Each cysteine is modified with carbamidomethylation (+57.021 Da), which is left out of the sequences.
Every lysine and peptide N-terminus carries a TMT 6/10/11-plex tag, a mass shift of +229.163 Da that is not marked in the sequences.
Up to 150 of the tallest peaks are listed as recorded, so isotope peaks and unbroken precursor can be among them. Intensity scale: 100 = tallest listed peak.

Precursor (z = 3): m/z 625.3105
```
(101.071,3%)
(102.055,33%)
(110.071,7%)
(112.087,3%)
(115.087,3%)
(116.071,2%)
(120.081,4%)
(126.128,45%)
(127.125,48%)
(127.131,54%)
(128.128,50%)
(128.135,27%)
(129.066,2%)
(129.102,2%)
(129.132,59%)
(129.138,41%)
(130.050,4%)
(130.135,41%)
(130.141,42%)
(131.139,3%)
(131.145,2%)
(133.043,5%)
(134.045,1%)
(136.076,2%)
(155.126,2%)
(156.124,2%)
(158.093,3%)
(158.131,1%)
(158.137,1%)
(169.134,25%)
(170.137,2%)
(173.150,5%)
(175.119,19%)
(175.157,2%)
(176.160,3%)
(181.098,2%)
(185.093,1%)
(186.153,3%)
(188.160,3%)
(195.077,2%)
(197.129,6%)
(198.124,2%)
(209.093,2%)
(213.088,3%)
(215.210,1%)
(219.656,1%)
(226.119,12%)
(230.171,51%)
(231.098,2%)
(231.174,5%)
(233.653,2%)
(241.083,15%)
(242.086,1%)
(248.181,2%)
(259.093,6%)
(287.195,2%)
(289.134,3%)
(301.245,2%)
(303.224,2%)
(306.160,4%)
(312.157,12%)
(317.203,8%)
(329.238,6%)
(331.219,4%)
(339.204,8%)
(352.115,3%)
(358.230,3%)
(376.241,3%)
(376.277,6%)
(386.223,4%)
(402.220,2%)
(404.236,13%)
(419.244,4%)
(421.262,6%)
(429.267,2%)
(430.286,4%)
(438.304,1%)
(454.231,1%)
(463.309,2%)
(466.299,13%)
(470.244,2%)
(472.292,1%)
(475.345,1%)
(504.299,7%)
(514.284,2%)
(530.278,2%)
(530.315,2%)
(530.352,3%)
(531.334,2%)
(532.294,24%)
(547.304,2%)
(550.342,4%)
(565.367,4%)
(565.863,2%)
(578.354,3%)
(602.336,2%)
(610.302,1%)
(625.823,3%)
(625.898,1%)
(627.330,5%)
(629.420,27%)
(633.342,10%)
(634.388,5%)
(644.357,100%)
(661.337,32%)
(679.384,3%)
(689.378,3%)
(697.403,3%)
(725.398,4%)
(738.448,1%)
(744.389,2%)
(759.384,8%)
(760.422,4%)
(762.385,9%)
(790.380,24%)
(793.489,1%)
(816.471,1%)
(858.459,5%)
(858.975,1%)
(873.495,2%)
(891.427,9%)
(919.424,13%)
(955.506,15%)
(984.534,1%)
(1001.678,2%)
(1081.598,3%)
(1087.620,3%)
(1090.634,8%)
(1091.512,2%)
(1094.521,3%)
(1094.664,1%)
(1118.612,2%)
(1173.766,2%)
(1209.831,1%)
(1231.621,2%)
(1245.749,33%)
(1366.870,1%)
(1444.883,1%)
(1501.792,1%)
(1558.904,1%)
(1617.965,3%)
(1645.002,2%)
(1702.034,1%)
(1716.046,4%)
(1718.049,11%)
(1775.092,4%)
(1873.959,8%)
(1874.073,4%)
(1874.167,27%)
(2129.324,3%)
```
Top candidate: SSQEEEPVDPQLMR
Chance of being right: 99%
Other candidates: none found
Modified residues: only the fixed ones; Calculated monoisotopic mass: 1872.9090 Da; Error: +0.3 ppm; Explained intensity: 67%; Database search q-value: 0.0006; Protein match: Pre-B-cell leukemia transcription factor 2 (PBX2, P40425); Taxon: Homo sapiens; Precursor neutral mass: 1872.910 Da; Stretches of unproven order: none
Fragment matches:
* 175.119 = y1
* 306.160 = y2
* 419.244 = y3
* 547.304 = y4
* 644.357 = y5
* 759.384 = y6
* 858.459 = y7
* 955.506 = y8
* 317.203 = b1
* 404.236 = b2
* 532.294 = b3
* 661.337 = b4
* 790.380 = b5
* 919.424 = b6
* 158.093 = y1-17
* 289.134 = y2-17
* 402.220 = y3-17
* 530.278 = y4-17
* 627.330 = y5-17
* 386.223 = b2-18
* 514.284 = b3-18
* 376.241 = a2
* 504.299 = a3
* 633.342 = a4
* 762.385 = a5
* 891.427 = a6
* 312.157 = int. PVD
* 339.204 = int. PQL
* 454.231 = int. DPQL
* 470.244 = int. PQLM
* 101.071 = imm. Q
* 102.055 = imm. E
* 112.087 = imm. R-17
* 230.171 = tag ion
* 126.128 = reporter ion
* 127.125 = reporter ion
* 127.131 = reporter ion
* 128.128 = reporter ion
* 128.135 = reporter ion
* 129.132 = reporter ion
* 129.138 = reporter ion
* 130.135 = reporter ion
* 130.141 = reporter ion
* 131.139 = reporter ion
* 131.145 = reporter ion
* 231.174 = tag ion 13C

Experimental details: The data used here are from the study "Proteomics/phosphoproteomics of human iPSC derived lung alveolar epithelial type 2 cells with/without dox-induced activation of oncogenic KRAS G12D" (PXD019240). Origin (species): Homo sapiens. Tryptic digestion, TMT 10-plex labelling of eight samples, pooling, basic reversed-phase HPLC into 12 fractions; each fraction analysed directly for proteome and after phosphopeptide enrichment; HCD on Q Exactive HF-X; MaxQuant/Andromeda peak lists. Digestion of the proteins employed trypsin. Mass spectrometer used: Q Exactive HF-X. Multiply charged fragments may be listed at their singly charged m/z, since the data were charge-deconvoluted.